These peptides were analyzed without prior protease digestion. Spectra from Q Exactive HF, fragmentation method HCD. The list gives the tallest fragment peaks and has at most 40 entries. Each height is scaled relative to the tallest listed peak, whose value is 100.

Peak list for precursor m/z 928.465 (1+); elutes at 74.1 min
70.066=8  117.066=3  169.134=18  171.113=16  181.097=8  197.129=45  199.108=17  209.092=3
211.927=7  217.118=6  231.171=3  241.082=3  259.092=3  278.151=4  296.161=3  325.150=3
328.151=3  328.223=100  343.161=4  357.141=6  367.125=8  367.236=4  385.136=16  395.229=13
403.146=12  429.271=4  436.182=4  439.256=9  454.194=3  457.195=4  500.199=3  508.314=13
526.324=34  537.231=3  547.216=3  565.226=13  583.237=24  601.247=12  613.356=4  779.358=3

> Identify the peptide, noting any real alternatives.
1. EEGSPTPVL	very strong

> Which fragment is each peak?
{"imm. P": 70.066, "PV-CO internal": 169.134, "PT-CO internal": 171.113, "PT-H2O internal": 181.097, "PV internal": 197.129, "PT internal": 199.108, "y2": 231.171, "b2": 259.092, "PTP-H2O internal": 278.151, "PTP internal": 296.161, "y3": 328.223, "GSPT internal": 343.161, "b4-H2O": 385.136, "PTPV internal": 395.229, "b4": 403.146, "y4": 429.271, "b5": 500.199, "y5-H2O": 508.314, "y5": 526.324, "b6-H2O": 583.237, "b6": 601.247, "y6": 613.356, "b8-H2O": 779.358}

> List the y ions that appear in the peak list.
y2, y3, y4, y5 and y6.

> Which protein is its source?
Menin (MEN1, O00255), residues 424 to 432.

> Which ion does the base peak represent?
The peak at m/z 328.223 is assigned to y3, which represents the last 3 residues (PVL), charge 1+.